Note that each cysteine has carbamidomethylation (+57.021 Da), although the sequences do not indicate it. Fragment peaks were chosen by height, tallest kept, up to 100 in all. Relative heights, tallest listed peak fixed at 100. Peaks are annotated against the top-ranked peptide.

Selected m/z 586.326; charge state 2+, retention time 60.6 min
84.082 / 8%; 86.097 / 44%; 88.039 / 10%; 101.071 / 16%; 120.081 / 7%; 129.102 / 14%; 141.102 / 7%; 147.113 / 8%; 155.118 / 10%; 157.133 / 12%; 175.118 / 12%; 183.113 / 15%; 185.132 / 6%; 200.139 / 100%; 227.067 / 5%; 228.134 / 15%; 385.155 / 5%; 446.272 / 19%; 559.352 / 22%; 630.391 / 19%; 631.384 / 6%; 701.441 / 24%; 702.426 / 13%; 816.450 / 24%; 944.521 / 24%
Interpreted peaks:
y1: 175.118
y4: 446.272
y5: 559.352
y6: 630.391
y7: 701.441
y8: 816.450
y9: 944.521
b2: 228.134
a2: 200.139
L/I immonium: 86.097
D immonium: 88.039
Q immonium: 101.071
Matches:
  NIQDAAIASIR, probability 99%
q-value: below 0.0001; From protein: Aminotransferase (aspC, A0A0H2ZNI6)

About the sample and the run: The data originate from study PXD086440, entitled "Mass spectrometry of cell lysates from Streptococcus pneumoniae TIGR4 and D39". Organisms in this study: Streptococcus pneumoniae TIGR4 and Streptococcus pneumoniae D39. Conditions of this sample: strain: TIGR4; genotype: wild type; material: cell lysate; extract: size-exclusion fractions 4-5, >10 kDa, SDS-PAGE band. Enzyme used for proteolysis: trypsin. Which instrument? Q Exactive HF.